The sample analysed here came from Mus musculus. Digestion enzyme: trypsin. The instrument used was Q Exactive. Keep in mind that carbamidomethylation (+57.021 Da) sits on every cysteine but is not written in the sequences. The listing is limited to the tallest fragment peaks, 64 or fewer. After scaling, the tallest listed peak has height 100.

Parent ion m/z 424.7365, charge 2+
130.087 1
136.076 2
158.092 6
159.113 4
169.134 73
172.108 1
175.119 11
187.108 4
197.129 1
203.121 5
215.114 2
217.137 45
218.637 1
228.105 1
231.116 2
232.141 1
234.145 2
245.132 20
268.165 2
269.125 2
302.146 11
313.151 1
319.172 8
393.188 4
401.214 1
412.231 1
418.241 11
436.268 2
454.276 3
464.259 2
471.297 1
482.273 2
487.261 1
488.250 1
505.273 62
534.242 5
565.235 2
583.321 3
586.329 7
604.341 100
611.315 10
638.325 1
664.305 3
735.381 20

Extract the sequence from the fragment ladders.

With a charge of 2+, the precursor at m/z 424.7365 amounts to 847.458 Da as a neutral molecule.

Reading the y ions from the C-terminus, with water plus a proton (19.018) as the start:
y1 175.119: +156.101 = R
y2 232.141: +57.022 = G
y3 319.172: +87.031 = S
y4 418.241: +99.069 = V
y5 505.273: +87.032 = S
y6 604.341: +99.068 = V
y7 735.381: +131.040 = M
MH+ - last y ion: 113.08 = L/I

LMVSVSGR, calculated mass 847.459 Da, is the peptide that was matched. The ladders do not distinguish L from I.

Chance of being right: 99%
What each peak is:
  158.09 y1-NH3
  159.11 internal VS-CO
  175.12 y1
  187.11 internal VS
  203.12 internal MV-CO
  215.11 y2-NH3
  217.14 a2
  231.12 internal MV
  232.14 y2
  245.13 b2
  302.15 y3-NH3
  319.17 y3
  401.21 y4-NH3
  418.24 y4
  487.26 y5-H2O
  488.25 y5-NH3
  505.27 y5
  586.33 y6-H2O
  604.34 y6
  735.38 y7